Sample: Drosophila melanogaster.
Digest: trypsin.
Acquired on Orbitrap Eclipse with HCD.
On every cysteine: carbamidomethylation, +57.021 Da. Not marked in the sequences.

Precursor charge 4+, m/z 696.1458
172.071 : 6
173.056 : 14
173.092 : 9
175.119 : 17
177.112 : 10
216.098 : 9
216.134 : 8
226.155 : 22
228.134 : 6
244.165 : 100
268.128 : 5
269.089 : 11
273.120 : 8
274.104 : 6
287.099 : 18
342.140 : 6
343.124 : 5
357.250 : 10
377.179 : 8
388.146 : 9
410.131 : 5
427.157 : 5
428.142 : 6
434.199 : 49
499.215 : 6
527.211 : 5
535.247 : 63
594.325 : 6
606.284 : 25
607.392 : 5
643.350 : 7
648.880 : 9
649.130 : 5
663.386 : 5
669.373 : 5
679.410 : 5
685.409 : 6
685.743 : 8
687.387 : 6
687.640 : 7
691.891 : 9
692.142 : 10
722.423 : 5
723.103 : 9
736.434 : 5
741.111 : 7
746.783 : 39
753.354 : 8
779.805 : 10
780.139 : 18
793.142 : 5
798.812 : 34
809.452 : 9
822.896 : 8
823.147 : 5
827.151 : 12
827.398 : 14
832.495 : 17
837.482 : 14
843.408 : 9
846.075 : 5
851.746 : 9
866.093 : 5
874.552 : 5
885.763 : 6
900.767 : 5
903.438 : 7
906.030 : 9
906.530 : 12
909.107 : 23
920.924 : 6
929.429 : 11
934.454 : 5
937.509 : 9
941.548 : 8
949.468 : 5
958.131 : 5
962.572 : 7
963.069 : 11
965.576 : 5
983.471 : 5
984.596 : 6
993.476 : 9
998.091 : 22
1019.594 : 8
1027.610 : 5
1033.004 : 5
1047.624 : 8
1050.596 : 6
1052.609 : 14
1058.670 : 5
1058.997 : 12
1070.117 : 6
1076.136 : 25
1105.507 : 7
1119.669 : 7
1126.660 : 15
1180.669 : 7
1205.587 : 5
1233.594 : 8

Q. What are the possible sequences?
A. DGNTGVALYTRKVLIQSKTEHLLPK, probability 99%

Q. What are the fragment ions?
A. 244.17 y2+; 746.78 y19+++; 798.81 y21+++; 226.16 y2-H2O+; 780.14 y20+++ 13C; 287.10 b3+; 832.50 y22+++; 1052.61 y9+; 837.48 y7+; 173.06 b2+; 269.09 b3-H2O+; 779.81 y20+++; 692.14 p-NH3++++ 13C; 357.25 y3+; 723.10 y18+++; 388.15 b4+; 691.89 p-NH3++++; 685.74 y17+++ 13C; 273.12 int(GNT); 1180.67 y10+; 1119.67 y19++; 428.14 b5-NH3+; 685.41 y17+++; 228.13 int(GVA); 1027.61 y17++; 736.43 y6+; 607.39 y5+; 427.16 b5-H2O+; 965.58 y8+; 527.21 b6-NH3+

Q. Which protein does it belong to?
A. Heat shock protein 75 kDa, mitochondrial (Trap1, A1Z6L9), residues 346 to 370.

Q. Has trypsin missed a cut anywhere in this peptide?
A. 3 missed, following R11, K12 and K18.